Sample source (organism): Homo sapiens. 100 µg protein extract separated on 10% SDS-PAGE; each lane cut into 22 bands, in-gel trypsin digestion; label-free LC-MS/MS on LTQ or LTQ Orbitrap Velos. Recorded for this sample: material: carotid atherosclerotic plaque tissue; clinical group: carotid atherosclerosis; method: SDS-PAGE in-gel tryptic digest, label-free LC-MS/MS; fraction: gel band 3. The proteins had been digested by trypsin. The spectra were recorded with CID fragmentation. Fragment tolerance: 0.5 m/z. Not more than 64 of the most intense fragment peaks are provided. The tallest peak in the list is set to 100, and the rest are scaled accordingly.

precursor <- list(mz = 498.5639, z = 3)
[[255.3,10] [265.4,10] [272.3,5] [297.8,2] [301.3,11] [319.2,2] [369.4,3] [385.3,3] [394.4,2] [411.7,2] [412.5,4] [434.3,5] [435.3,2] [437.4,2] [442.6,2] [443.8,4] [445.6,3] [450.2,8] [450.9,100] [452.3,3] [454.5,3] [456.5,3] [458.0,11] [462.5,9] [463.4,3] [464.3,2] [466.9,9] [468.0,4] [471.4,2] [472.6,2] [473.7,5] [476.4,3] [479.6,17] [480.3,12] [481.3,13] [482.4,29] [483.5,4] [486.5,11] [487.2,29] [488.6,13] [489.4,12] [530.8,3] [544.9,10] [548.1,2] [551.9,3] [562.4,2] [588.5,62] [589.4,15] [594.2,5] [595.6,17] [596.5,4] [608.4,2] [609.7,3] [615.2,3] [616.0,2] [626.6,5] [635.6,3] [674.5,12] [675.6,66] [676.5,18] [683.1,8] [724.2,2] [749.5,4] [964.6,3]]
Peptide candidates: {"GSC(pam)SRPQLC(cam)VC(cam)R": "more likely than not"}
Observed mass: 1492.670 Da
Marked peaks:
* 319.2 = b3
* 434.3 = y3
* 450.9 = b8^2
* 466.9 = y7^2
* 479.6 = y11^3
* 530.8 = b9^2
* 544.9 = y8^2
* 562.4 = b5
* 588.5 = y9^2
* 594.2 = y4
* 675.6 = y10^2